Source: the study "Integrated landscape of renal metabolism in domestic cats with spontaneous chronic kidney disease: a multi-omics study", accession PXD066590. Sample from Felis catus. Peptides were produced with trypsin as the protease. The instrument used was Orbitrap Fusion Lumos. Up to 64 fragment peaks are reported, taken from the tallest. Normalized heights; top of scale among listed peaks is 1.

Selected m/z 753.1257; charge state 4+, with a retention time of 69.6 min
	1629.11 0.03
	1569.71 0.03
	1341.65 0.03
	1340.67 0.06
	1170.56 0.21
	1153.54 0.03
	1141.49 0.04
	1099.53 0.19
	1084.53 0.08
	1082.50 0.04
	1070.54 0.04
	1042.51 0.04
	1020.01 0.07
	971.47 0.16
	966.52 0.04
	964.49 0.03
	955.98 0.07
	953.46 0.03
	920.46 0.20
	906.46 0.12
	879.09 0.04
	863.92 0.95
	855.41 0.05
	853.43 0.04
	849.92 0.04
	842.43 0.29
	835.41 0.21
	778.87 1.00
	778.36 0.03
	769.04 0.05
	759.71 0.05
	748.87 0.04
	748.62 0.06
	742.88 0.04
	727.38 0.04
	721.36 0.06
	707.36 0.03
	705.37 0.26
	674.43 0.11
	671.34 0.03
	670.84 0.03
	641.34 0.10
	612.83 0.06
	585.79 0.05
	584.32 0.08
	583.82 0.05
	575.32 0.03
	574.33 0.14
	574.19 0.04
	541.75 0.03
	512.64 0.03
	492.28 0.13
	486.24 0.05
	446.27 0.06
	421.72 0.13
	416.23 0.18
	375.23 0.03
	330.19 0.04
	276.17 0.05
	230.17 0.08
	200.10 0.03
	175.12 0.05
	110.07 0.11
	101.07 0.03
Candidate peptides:
1. [TMT6plex]-ADSRPGGLPSGGC[Carbamidomethyl]DLGIAQEHMQAVTR: 99%
Modified residues: a TMT 6/10/11-plex tag on the N-terminus and carbamidomethylation on C13
Elemental formula: C121[13C]4H206N39[15N]O42S2
Monoisotopic mass: 3008.4759 Da
Mass error: -0.7 ppm
Bonds covered: 20 of 26
Source protein: Vacuolar proton pump subunit B (ATP6V1B1, A0ABI7XNK7)
Location: 5-31
Observed mass: 3008.474 Da
Residues whose order the peaks leave open: A1-D2, S3-R4, P5-L8, P9-S10
Matched peaks: imm Q 101.07; imm H 110.07; y1 175.12; int(AQ) 200.10; intact tag 230.17; y2 276.17; b4(2+) 330.19; y3 375.23; b2 416.23; y7(2+) 421.72; y4 446.27; y8(2+) 486.24; b8(2+) 492.28; y9-17(2+) 541.75; int(PSGGC[Carbamidomethyl]D) 574.19; y5 574.33; b10-18(2+) 575.32; b10(2+) 584.32; y10(2+) 585.79; b11(2+) 612.83; b12(2+) 641.34; y12(2+) 670.84; y12(2+)+i 671.34; y6 705.37; b13(2+) 721.36; y13(2+) 727.38; prec-18(4+) 748.62; prec-17(4+) 748.87; b21(3+) 769.04; b14(2+) 778.87; b15(2+) 835.41; y7 842.43; b7-17 853.43; b23(3+) 855.41; b16(2+) 863.92; b24(3+) 879.09; b17(2+) 920.46; y8-18 953.46; b18(2+) 955.98; b8-17 966.52; y8 971.47; b19(2+) 1020.01; y9-17 1082.50; b20(2+) 1084.53; y9 1099.53; y10-17 1153.54; y10 1170.56; y12 1340.67